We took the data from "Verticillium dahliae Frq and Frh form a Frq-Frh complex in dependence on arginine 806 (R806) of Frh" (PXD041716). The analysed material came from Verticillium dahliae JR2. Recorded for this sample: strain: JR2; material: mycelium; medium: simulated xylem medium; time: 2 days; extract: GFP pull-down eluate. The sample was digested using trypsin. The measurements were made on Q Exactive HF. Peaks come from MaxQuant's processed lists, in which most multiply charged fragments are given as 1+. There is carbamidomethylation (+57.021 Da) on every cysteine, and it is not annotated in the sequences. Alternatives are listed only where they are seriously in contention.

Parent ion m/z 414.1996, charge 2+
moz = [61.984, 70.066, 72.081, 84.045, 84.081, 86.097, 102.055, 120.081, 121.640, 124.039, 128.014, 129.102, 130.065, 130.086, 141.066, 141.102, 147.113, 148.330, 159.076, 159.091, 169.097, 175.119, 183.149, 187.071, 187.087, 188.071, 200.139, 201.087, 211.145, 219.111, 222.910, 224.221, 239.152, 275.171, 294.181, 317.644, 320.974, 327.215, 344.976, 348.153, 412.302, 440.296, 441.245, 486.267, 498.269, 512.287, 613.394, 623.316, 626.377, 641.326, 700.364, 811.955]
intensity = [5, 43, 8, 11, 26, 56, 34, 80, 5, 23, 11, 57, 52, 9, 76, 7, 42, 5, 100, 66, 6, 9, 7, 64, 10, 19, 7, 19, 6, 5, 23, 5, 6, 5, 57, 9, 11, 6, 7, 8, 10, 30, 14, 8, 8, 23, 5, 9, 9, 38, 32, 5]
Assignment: GEEAFFK [near certain]
Modifications: none
Molecular formula: C39H54N8O12
Calculated monoisotopic mass: 826.3861 Da
Mass error: -1.8 ppm
Protein: 60S ribosomal protein L6 (BJF96_g4829, A0A2J8C4L0)
Protein positions: 140-146
Neutral mass: 826.385 Da
Specificity: one end was not made by the enzyme
Fragment matches: immonium E-H2O 84.045 | immonium K-NH3 84.081 | immonium E 102.055 | immonium F 120.081 | y1-H2O 129.102 | y1-NH3 130.086 | y1 147.113 | a2 159.076 | b2 187.071 | y2 294.181 | internal-EAF 348.153 | y3 441.245 | y4 512.287 | y5-H2O 623.316 | y5 641.326